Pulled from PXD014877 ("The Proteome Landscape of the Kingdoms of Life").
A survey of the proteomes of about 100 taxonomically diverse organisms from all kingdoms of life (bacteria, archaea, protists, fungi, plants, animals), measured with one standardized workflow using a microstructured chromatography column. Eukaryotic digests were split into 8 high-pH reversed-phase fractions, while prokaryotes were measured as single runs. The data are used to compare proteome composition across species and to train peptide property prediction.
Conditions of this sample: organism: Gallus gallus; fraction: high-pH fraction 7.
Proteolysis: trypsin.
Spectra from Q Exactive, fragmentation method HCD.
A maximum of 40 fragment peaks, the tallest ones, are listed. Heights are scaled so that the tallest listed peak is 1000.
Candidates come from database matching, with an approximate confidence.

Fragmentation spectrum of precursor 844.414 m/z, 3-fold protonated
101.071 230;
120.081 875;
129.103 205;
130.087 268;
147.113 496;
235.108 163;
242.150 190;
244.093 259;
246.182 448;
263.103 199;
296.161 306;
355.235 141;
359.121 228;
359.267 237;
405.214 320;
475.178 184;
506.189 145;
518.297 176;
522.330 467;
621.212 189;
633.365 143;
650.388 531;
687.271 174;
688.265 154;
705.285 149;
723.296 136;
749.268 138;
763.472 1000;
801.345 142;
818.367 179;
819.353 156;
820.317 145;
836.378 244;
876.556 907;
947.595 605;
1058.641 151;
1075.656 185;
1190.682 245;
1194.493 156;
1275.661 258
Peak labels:
101.071  imm(Q)
120.081  imm(F)
129.103  y1-H2O
130.087  y1-NH3
147.113  y1
235.108  int DF-CO
242.150  int LQ
244.093  int DQ
246.182  y2
263.103  int DF
355.235  int LLQ
359.121  int GGED
359.267  y3
405.214  int LQY
475.178  b5
506.189  int DFDQ
518.297  int LLQY
522.330  y4
633.365  y5-NH3
650.388  y5
705.285  b7-H2O
723.296  b7
763.472  y6
818.367  b8-H2O
819.353  b8-NH3
836.378  b8
876.556  y7
947.595  y8
1075.656  y9
1190.682  y10
1194.493  b12
Match: STNGDTFLGGEDFDQALLQYIVK (99%)
Monoisotopic mass: 2530.2227 Da; Explained intensity: 86%; Bonds covered: 14 of 22; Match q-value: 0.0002; From protein: Stress-70 protein, mitochondrial (HSPA9, Q5ZM98)